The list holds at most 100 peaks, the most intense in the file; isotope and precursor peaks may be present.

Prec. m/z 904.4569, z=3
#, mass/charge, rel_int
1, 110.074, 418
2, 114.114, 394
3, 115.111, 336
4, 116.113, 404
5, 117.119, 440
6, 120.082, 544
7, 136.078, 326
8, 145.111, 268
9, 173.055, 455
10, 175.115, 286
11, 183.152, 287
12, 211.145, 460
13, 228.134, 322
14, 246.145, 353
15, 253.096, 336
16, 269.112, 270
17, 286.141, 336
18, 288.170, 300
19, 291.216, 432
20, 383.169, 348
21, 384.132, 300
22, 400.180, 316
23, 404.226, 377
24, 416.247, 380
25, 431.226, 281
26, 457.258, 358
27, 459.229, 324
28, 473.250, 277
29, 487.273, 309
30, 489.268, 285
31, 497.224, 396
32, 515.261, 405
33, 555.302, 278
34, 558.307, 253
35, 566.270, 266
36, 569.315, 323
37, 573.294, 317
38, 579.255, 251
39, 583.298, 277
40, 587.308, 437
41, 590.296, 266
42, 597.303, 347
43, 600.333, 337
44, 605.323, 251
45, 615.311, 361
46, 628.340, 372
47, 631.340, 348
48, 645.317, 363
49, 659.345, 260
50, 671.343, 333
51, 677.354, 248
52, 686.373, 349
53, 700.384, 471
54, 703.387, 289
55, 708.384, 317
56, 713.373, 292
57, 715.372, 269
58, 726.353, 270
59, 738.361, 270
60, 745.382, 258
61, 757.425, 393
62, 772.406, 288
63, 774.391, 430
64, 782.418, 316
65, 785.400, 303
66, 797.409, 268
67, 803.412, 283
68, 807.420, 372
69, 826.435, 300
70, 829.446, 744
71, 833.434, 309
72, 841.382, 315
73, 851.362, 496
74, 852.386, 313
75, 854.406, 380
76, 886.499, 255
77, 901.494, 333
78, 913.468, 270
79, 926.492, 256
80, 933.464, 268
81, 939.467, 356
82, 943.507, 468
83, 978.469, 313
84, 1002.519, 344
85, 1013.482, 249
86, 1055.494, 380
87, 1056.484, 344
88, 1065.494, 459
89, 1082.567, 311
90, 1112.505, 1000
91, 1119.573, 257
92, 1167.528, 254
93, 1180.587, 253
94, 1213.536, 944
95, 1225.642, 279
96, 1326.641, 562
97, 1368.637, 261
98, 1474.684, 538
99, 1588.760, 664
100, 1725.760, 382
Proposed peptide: [iTRAQ4plex]-EGQTVGIGAGQM[Oxidation]SRVDAARC[Methylthio]GVAK[iTRAQ4plex] 90%
Molecular formula: C104[13C]6H191N35[15N]2O36S3; Monoisotopic mass: 2710.3557 Da; Precursor error: -2.5 ppm; Share of listed intensity explained: 14%; Bond coverage: 7 of 23; Species: Acidithiobacillus ferrooxidans
Fragment assignments:
ion	m/z
y1	291.216
y10^2	590.296
y13^2	785.400
y16^2	913.468
b3	459.229
b5	659.345
b7	829.446
y17-NH3^2	933.464
b15-H2O^2	807.420
cleaved tag	145.111
reporter ion	114.114
reporter ion	115.111
reporter ion	116.113
reporter ion	117.119

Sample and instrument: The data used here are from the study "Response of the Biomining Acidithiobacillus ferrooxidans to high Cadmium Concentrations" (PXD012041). The sample analysed here came from Acidithiobacillus ferrooxidans ATCC 53993. Conditions of this sample: strain: ATCC 53993; material: cells; itraq mix: control (114), adapted to 100 mM CdSO4 (115), 60 min shock in 75 mM CdSO4 (116). The digestion used trypsin. The instrument was TripleTOF 5600.